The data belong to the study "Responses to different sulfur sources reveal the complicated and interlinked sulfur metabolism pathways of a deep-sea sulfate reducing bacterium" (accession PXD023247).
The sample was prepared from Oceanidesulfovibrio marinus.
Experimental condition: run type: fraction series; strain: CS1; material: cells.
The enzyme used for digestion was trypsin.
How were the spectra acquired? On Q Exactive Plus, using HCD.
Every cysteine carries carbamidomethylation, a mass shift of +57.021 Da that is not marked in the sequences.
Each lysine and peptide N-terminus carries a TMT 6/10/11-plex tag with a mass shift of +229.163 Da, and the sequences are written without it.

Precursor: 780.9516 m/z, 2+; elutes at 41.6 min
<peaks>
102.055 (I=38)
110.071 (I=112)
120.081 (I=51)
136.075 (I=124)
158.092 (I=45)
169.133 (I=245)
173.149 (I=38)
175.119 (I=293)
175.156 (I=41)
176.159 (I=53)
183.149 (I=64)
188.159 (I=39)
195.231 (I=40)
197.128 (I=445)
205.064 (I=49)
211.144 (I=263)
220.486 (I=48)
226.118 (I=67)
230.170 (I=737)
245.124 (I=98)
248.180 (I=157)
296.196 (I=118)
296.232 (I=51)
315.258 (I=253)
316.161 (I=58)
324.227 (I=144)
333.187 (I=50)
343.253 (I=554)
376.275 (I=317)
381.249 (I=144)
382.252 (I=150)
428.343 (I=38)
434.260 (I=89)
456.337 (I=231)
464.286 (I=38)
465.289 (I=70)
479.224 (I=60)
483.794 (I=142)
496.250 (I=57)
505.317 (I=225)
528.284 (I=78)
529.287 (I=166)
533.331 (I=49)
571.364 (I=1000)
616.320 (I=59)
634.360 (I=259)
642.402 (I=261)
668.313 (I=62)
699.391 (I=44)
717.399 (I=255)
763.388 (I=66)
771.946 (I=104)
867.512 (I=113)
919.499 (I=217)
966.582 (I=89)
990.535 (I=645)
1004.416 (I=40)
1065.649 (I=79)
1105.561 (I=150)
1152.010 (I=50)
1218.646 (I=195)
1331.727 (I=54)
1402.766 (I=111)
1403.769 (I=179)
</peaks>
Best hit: LLDAPQVVYASR, 99%
PTMs: only the fixed ones
Formula: C68[13C]4H118N17[15N]O20
Error: +0.8 ppm
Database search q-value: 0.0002
Measured neutral mass: 1559.889 Da
Order taken from the database: P5-Q6, A10-S11
Peaks accounted for:
imm(Y): 136.075
y1-NH3: 158.092
y1: 175.119
internal PQ: 226.118
tag ion: 230.170
y2-NH3: 245.124
a1: 315.258
y3-NH3: 316.161
y3: 333.187
b1: 343.253
a2: 428.343
b2: 456.337
y4-NH3: 479.224
y4: 496.250
b3: 571.364
b4: 642.402
precursor-H2O^2: 771.946
b6: 867.512
y8: 919.499
b7: 966.582
y9: 990.535
b8: 1065.649
y10: 1105.561
y11: 1218.646